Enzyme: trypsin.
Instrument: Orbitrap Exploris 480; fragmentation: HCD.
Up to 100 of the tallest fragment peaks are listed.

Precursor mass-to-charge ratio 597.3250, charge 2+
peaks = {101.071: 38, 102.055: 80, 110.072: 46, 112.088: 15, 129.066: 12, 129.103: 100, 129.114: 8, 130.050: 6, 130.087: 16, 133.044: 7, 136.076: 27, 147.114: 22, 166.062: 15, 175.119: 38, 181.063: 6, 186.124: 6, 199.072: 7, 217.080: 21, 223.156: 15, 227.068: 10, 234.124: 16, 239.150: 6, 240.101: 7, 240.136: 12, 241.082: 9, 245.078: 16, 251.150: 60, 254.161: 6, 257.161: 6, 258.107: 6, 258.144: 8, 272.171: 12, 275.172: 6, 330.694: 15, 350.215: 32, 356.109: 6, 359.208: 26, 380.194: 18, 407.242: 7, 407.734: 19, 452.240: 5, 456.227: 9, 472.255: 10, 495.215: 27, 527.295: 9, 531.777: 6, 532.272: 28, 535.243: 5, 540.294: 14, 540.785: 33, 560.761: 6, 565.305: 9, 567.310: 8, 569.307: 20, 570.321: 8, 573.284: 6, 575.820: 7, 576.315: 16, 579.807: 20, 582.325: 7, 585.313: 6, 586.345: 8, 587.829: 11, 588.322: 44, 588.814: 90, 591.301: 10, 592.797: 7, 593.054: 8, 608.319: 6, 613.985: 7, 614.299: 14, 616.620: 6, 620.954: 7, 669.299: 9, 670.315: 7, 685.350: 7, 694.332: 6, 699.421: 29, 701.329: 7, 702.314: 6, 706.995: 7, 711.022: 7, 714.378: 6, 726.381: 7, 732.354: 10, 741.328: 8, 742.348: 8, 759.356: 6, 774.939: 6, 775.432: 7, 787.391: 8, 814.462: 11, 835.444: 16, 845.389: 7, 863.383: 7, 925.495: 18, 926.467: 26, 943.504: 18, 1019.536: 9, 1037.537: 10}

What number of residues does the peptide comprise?
10 residues in total.

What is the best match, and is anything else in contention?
{"LHEN[Deamidated]IARPSR": 0.99}

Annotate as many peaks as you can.
102.055: imm. E, 110.072: imm. H, 112.088: imm. R-NH3, 129.114: imm. R, 175.119: y1, 223.156: a2, 227.068: int EN[Deamidated]-H2O, 245.078: int EN[Deamidated], 251.150: b2, 254.161: int RP, 350.215: y6++, 359.208: y3, 380.194: b3, 407.734: y7++, 472.255: y8++, 495.215: b4, 531.777: y9-H2O++, 532.272: y9-NH3++, 540.785: y9++, 569.307: y5-NH3, 586.345: y5, 588.322: prec-H2O++, 588.814: prec-NH3++, 608.319: b5, 699.421: y6, 814.462: y7, 835.444: b7, 925.495: y8-H2O, 926.467: y8-NH3, 943.504: y8, 1019.536: b9

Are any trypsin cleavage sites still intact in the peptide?
Missed sites: 0.

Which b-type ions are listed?
b2, b3, b4, b5, b7 and b9.